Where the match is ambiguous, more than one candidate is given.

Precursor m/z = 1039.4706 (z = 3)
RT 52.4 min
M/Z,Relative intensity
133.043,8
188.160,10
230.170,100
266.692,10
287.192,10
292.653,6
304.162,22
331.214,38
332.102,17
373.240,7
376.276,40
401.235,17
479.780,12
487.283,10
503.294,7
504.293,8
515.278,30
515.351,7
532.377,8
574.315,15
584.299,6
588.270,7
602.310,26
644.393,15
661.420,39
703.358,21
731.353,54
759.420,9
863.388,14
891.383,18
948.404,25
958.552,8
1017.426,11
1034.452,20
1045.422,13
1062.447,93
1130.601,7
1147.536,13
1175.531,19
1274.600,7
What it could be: {"(+229.16)-GNNSEC(+57.02)GNIVEEQNNGDS(+79.97)LDERK(+229.16)": "99%"}
Mass error: -0.6 ppm
Matched intensity: 91%
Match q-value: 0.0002
Protein's organism: Plasmodium falciparum
Neutral mass: 3115.390 Da
Residues whose order the peaks leave open: E11-D20
Peak assignments: 133.043 (Imm-C(cam)), 230.170 (whole tag), 266.692 (y2++), 287.192 (b1+), 331.214 (y3++), 332.102 (int(C(+57.02)GN)), 373.240 (a2+), 376.276 (y1+), 401.235 (b2+), 479.780 (y6-H3PO4++), 487.283 (a3+), 515.278 (b3+), 515.351 (y2-NH3+), 532.377 (y2+), 574.315 (a4+), 584.299 (b4-H2O+), 602.310 (b4+), 644.393 (y3-NH3+), 661.420 (y3+), 703.358 (a5+), 731.353 (b5+), 759.420 (y4-NH3+), 863.388 (a6+), 891.383 (b6+), 948.404 (b7+), 958.552 (y6-H3PO4+), 1034.452 (a8+), 1045.422 (b8-NH3+), 1062.447 (b8+), 1130.601 (y8-H3PO4+), 1147.536 (a9+), 1175.531 (b9+), 1274.600 (b10+)

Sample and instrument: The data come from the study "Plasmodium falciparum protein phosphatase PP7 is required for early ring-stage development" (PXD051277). Material from Plasmodium falciparum 3D7 was analysed. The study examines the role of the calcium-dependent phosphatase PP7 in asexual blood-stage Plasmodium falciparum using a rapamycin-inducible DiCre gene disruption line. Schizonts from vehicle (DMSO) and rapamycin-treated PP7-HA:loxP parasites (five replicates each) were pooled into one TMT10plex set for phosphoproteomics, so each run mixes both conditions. Sample conditions: strain: 3D7 DiCre PP7-HA:loxP; material: schizonts (saponin-lysed parasite pellet); medium: RPMI 1640 with Albumax II in human erythrocytes; extract: SMOAC phosphopeptide enrichment, basic reversed-phase fractionation; tmt channels: vehicle (DMSO) vs rapamycin-induced PP7 disruption, 5 each; fraction: fraction 4. Proteins were subjected to digestion with trypsin. Which instrument and fragmentation? Orbitrap Eclipse and HCD.